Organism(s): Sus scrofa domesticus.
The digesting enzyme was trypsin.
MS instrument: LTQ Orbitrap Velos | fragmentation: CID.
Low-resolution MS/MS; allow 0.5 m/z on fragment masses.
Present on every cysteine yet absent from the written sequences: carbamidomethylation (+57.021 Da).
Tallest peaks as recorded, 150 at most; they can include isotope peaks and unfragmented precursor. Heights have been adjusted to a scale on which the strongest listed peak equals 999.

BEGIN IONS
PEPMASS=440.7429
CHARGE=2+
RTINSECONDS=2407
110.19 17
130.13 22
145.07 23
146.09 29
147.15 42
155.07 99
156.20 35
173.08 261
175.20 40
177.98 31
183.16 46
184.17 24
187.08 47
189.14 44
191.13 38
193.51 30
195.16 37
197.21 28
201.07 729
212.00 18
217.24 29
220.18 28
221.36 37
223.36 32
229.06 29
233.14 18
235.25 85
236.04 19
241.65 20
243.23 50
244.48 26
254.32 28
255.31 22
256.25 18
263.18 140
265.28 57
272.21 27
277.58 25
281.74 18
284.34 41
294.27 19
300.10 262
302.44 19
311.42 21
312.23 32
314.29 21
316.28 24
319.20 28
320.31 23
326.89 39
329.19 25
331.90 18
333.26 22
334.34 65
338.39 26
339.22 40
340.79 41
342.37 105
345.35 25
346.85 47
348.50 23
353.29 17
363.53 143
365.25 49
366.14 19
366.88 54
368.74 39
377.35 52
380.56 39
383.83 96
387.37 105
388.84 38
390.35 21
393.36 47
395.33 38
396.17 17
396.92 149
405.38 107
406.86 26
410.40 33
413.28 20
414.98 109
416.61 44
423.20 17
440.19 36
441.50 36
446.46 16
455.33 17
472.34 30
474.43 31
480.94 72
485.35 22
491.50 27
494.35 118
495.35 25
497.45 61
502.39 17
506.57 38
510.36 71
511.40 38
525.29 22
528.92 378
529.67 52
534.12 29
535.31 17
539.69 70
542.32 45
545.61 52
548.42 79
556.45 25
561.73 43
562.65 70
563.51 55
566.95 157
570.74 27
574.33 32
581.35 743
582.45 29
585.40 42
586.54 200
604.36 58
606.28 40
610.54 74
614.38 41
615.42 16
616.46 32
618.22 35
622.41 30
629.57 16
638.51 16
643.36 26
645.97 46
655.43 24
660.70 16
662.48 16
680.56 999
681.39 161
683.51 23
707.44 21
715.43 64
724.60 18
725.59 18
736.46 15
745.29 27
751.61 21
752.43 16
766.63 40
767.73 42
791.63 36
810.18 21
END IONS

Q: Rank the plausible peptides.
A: AEVSSFLK
Conf.: very strong, 98%
Alternatives: n/a

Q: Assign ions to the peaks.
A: 147.15: y1, 173.08: a2, 183.16: b2-H2O, 201.07: b2, 272.21: a3, 300.10: b3, 387.37: b4, 405.38: y7++, 494.35: y4, 495.35: y4 13C, 581.35: y5, 582.45: y5 13C, 680.56: y6, 681.39: y6 13C